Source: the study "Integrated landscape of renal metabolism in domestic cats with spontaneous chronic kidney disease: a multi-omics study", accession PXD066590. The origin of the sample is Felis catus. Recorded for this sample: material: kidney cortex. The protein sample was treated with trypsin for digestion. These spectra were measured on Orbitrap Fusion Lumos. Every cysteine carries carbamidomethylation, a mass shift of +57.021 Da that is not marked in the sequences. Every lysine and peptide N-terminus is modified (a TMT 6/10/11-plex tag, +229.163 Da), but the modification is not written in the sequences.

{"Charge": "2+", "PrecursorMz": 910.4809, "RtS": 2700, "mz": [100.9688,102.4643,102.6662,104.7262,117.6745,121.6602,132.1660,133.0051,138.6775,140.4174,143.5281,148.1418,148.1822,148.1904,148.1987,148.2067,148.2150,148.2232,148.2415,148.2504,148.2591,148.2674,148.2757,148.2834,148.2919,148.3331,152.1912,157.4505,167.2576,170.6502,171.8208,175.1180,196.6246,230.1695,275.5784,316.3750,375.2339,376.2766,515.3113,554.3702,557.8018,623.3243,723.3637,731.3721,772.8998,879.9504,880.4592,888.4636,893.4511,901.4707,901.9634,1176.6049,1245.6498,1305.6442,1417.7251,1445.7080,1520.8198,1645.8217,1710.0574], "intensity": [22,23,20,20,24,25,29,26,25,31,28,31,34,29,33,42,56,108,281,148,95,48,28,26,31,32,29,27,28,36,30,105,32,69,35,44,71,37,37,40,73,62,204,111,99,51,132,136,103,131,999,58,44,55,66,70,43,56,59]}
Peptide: ERETLQQMAEVTR
Posterior probability: 0.99
Modifications: only the fixed ones
Theoretical neutral mass: 1818.9461 Da
Mass error: +0.6 ppm
Intensity explained: 52%
Cleavages seen: 8 of 12
Species: Felis catus
Neutral mass: 1818.947 Da
Residues whose order the peaks leave open: T4-Q7, A9-E10
Explained peaks: 901.9634 -> prec-NH3^2, 723.3637 -> b10^2, 901.4707 -> prec-H2O^2, 731.3721 -> y12^2, 175.1180 -> y1, 772.8998 -> b11^2, 557.8018 -> b7^2, 375.2339 -> y3, 1445.7080 -> b10, 230.1695 -> intact tag, 1417.7251 -> a10, 623.3243 -> b8^2, 1176.6049 -> y10, 1645.8217 -> b12, 1305.6442 -> y11, 1245.6498 -> b8, 515.3113 -> b2